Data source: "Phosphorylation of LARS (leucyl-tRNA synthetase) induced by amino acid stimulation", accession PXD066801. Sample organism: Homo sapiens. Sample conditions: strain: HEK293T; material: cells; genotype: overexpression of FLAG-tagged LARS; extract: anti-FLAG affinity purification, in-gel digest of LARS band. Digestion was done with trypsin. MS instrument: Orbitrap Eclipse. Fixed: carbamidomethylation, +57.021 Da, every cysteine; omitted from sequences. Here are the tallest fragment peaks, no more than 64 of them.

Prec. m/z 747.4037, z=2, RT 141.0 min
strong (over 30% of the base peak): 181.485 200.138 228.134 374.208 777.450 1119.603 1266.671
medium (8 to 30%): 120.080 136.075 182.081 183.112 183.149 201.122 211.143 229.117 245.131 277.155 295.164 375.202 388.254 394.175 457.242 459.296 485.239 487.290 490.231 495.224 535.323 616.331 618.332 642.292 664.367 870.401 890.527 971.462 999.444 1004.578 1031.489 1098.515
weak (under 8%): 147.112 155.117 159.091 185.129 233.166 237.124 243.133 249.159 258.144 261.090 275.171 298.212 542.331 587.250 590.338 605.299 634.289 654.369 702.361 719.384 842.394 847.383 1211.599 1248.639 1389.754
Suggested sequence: NLFDNLIEFLQK, secure, 99%
Modified residues: none
Mass error: +0.2 ppm
Protein match: Origin recognition complex subunit 3 (ORC3, Q9UBD5)
Precursor neutral mass: 1492.793 Da
Residues whose order the peaks leave open: N1-L2
Annotation:
200.138  a2
1266.671  y10
1119.603  y9
777.450  y6
228.134  b2
664.367  y5
120.080  immonium F
535.323  y4
1004.578  y8
890.527  y7
375.202  b3
388.254  y3
490.231  b4
258.144  y2-NH3
275.171  y2
147.112  y1
243.133  internal IE
587.250  b5-NH3
Likely co-fragmented peptide: LALMLNDMELVEDIFTSCK, 3+, precursor 748.03. Ions: b2 185.129, b3 298.212, y3 394.175, y4 495.224, y5 642.292, y7 870.401, y8 999.444, b9 1031.489, y9 1098.515, y10 1211.599